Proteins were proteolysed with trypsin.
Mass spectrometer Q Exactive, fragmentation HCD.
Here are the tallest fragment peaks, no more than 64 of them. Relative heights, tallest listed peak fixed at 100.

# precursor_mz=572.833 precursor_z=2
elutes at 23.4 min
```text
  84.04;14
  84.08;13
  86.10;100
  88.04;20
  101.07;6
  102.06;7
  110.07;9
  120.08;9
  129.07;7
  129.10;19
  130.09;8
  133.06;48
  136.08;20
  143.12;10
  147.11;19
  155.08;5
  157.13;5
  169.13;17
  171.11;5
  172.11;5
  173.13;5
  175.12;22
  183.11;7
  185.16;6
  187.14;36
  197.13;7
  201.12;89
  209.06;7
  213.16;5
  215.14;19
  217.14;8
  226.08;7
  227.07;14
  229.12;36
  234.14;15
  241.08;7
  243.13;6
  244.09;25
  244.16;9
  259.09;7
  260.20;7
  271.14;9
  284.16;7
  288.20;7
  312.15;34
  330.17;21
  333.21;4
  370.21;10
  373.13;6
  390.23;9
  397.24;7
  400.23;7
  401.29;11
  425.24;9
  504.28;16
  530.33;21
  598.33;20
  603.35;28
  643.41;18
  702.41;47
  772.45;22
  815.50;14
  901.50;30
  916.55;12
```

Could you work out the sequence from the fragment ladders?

The precursor appears at m/z 572.833 with charge 2+; its neutral mass is 1143.651 Da.

y series, read from the C-terminus, beginning at water plus a proton (19.018):
y1 147.11: +128.09 = K
y2 234.14: +87.03 = S
y3 333.21: +99.07 = V
y4 390.23: +57.02 = G
y5 504.28: +114.05 = N
y6 603.35: +99.07 = V
y7 702.41: +99.06 = V
y8 815.50: +113.09 = L/I
y9 916.55: +101.05 = T
End of the y ladder to MH+: 228.11 = possibly D + L/I, or E + V, or M + P

Reading the b ions from the N-terminus, with a proton (1.007) as the start:
b2 229.12: +228.11 = possibly D + L/I, or E + V, or M + P
b3 330.17: +101.05 = T

Putting the steps together: [228.11 Da]TLVVNGVSK. This is not a full sequence. Any L could be I.

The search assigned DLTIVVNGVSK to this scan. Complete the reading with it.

The gap of 228.11 is DL, calculated 228.111.
Its calculated mass is 1143.650 Da, and the precursor gives 1143.651.

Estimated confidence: 99%
Explained peaks: imm(K-NH3) = 84.08 | imm(L/I) = 86.10 | a1 = 88.04 | y1-H2O = 129.10 | y1-NH3 = 130.09 | y1 = 147.11 | IV-CO internal = 185.16 | LT-CO internal = 187.14 | LT-H2O internal = 197.13 | a2 = 201.12 | IV internal = 213.16 | LT internal = 215.14 | b2 = 229.12 | y2 = 234.14 | VNG internal = 271.14 | b3-H2O = 312.15 | b3 = 330.17 | y3 = 333.21 | VVNG internal = 370.21 | y4 = 390.23 | b4-H2O = 425.24 | y5 = 504.28 | y6 = 603.35 | y7 = 702.41 | y8 = 815.50 | y9 = 916.55